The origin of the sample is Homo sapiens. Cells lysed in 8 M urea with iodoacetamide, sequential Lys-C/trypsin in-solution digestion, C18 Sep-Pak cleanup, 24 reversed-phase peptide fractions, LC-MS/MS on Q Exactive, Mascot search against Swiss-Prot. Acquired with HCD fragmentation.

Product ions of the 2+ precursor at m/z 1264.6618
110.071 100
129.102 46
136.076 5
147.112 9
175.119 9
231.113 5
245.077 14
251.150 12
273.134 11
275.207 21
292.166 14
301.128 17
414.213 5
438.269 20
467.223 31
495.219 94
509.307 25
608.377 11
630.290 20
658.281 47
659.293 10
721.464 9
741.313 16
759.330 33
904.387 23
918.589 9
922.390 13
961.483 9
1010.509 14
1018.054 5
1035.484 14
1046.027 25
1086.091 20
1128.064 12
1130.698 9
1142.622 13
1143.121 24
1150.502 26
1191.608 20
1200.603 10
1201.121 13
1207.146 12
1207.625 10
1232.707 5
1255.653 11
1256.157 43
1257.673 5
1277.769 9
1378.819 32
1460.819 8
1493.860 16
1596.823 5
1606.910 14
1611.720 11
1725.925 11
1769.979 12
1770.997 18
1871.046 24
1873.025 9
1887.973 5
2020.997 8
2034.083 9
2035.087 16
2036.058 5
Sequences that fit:
- DELHYTYLDTFGRPVIVAYKK (almost certain, 99%)
Formula: C119H178N28O33
Monoisotopic mass: 2527.3111 Da
Intensity explained: 86%
Protein's organism: Homo sapiens
Measured neutral mass: 2527.309 Da
Residues whose order the peaks leave open: G12-V15
Identified fragments: H immonium at 110.071, b4 at 495.219, b5 at 658.281, y1-18 at 129.102, precursor-17^2+ at 1256.157, b6 at 759.330, y12 at 1378.819, a4 at 467.223, b9 at 1150.502, b18^2+ at 1046.027, y4 at 509.307, y19^2+ 13C at 1143.121, y16 at 1871.046, b7-18 at 904.387, y2 at 275.207, a5 at 630.290, y3 at 438.269, y18^2+ at 1086.091, b20^2+ at 1191.608, y15 13C at 1770.997, HY internal at 301.128, y17 13C at 2035.087, y13 at 1493.860, b6-18 at 741.313, b2 at 245.077, b8 at 1035.484, b17^2+ at 1010.509, y14 at 1606.910, YK internal at 292.166, b7 at 922.390, y19^2+ at 1142.622, y15 at 1769.979, LH internal at 251.150, y20^2+ at 1207.146, precursor-18^2+ at 1255.653, y5 at 608.377, HY-28 internal at 273.134, y17 at 2034.083, y11 at 1277.769, y10 at 1130.698, y1 at 147.112, y6 at 721.464, LHY internal at 414.213, Y immonium at 136.076